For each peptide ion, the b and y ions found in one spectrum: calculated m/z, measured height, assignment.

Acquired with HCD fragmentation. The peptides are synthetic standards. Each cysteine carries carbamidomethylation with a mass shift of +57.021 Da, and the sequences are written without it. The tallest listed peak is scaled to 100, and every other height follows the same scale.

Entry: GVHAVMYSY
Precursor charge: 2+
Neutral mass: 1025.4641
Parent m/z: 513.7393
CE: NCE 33
[182.081, 100.0] <y1>
[269.113, 54.0] <y2>
[294.156, 26.0] <b3>
[365.193, 51.0] <b4>
[423.202, 1.0] <b8(2+)>
[464.262, 53.0] <b5>
[595.302, 39.0] <b6>
[758.365, 16.0] <b7>
[845.397, 7.0] <b8>

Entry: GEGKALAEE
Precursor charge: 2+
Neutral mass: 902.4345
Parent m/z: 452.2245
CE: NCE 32
[148.060, 100.0] <y1>
[187.071, 27.0] <b2>
[443.225, 18.0] <b5>
[556.309, 24.0] <b6>
[627.346, 46.0] <b7>
[717.378, 38.0] <y7>
[756.389, 19.0] <b8>

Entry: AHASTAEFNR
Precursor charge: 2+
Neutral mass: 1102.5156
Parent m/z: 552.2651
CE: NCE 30
[175.119, 6.0] <y1>
[209.103, 100.0] <b2>
[280.140, 30.0] <b3>
[367.172, 5.0] <b4>
[436.230, 5.0] <y3>
[468.220, 2.0] <b5>
[516.747, 42.0] <y9(2+)>
[539.257, 1.0] <b6>
[565.273, 4.0] <y4>
[636.310, 10.0] <y5>
[668.300, 2.0] <b7>
[737.358, 11.0] <y6>
[824.390, 41.0] <y7>
[895.427, 85.0] <y8>

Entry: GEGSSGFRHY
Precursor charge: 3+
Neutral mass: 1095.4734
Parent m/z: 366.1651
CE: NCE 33
[182.081, 34.0] <y1>
[187.071, 33.0] <b2>
[311.658, 7.0] <y4(2+)>
[319.140, 32.0] <y2>
[340.169, 32.0] <y5(2+)>
[383.685, 72.0] <y6(2+)>
[427.201, 34.0] <y7(2+)>
[455.712, 21.0] <y8(2+)>
[458.207, 8.0] <b9(2+)>
[475.241, 25.0] <y3>
[622.310, 31.0] <y4>
[679.331, 100.0] <y5>
[766.363, 88.0] <y6>
[853.395, 3.0] <y7>

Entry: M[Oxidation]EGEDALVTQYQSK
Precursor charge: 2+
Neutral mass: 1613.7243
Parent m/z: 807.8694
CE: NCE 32
[147.113, 5.0] <y1>
[234.145, 25.0] <y2>
[277.085, 55.0] <b2>
[334.107, 25.0] <b3>
[362.203, 21.0] <y3>
[463.149, 19.0] <b4>
[525.267, 50.0] <y4>
[578.176, 15.0] <b5>
[649.213, 11.0] <b6>
[653.325, 21.0] <y5>
[754.373, 100.0] <y6>
[762.297, 8.0] <b7>
[853.441, 67.0] <y7>
[861.366, 4.0] <b8>
[966.525, 35.0] <y8>
[1037.563, 24.0] <y9>
[1152.589, 26.0] <y10>
[1281.632, 8.0] <y11>
[1338.654, 27.0] <y12>
[1467.696, 4.0] <y13>

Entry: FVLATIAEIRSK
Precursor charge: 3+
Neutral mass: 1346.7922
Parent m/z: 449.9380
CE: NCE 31
[234.145, 3.0] <y2>
[247.144, 28.0] <b2>
[252.169, 2.0] <y4(2+)>
[352.208, 7.0] <y6(2+)>
[360.228, 3.0] <b3>
[390.246, 6.0] <y3>
[408.751, 10.0] <y7(2+)>
[459.274, 22.0] <y8(2+)>
[494.793, 20.0] <y9(2+)>
[503.330, 26.0] <y4>
[532.313, 1.0] <b5>
[551.335, 22.0] <y10(2+)>
[600.869, 3.0] <y11(2+)>
[632.373, 32.0] <y5>
[703.410, 100.0] <y6>
[816.494, 27.0] <y7>
[917.541, 27.0] <y8>
[988.579, 13.0] <y9>

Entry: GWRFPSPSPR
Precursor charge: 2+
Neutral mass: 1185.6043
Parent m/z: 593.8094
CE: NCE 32
[175.119, 32.0] <y1>
[244.108, 34.0] <b2>
[272.172, 13.0] <y2>
[320.674, 3.0] <y6(2+)>
[359.204, 3.0] <y3>
[366.185, 3.0] <b6(2+)>
[394.208, 7.0] <y7(2+)>
[400.209, 40.0] <b3>
[414.711, 4.0] <b7(2+)>
[456.257, 11.0] <y4>
[458.227, 5.0] <b8(2+)>
[472.259, 6.0] <y8(2+)>
[543.289, 4.0] <y5>
[547.278, 15.0] <b4>
[565.299, 10.0] <y9(2+)>
[640.341, 100.0] <y6>
[644.330, 3.0] <b5>
[731.362, 20.0] <b6>
[787.410, 68.0] <y7>
[915.447, 45.0] <b8>
[943.511, 9.0] <y8>
[1012.500, 3.0] <b9>

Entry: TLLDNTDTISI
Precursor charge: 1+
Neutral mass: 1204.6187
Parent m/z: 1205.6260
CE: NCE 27
[215.139, 11.6] <b2>
[328.223, 8.7] <b3>
[433.266, 1.4] <y4>
[443.250, 13.0] <b4>
[557.293, 23.2] <b5>
[649.340, 5.8] <y6>
[658.341, 31.9] <b6>
[763.383, 4.3] <y7>
[773.368, 69.6] <b7>
[874.415, 100.0] <b8>
[878.410, 4.3] <y8>
[987.499, 91.3] <b9>
[991.494, 7.2] <y9>
[1074.531, 29.0] <b10>

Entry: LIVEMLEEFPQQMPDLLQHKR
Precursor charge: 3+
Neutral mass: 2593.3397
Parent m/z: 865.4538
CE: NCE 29
[175.119, 21.2] <y1>
[227.175, 75.0] <b2>
[303.214, 9.6] <y2>
[326.244, 19.2] <b3>
[440.273, 9.6] <y3>
[455.286, 15.4] <b4>
[503.793, 11.5] <y8(2+)>
[568.331, 9.6] <y4>
[586.327, 9.6] <b5>
[633.343, 7.7] <y10(2+)>
[745.898, 100.0] <y12(2+)>
[794.500, 17.3] <y6>
[819.433, 57.7] <y13(2+)>
[883.954, 19.2] <y14(2+)>
[948.475, 51.9] <y15(2+)>
[1005.017, 55.8] <y16(2+)>
[1006.579, 76.9] <y8>
[1070.537, 51.9] <y17(2+)>
[1135.059, 38.5] <y18(2+)>
[1137.620, 23.1] <y9>
[1184.593, 63.5] <y19(2+)>
[1490.790, 44.2] <y12>
[1637.858, 5.8] <y13>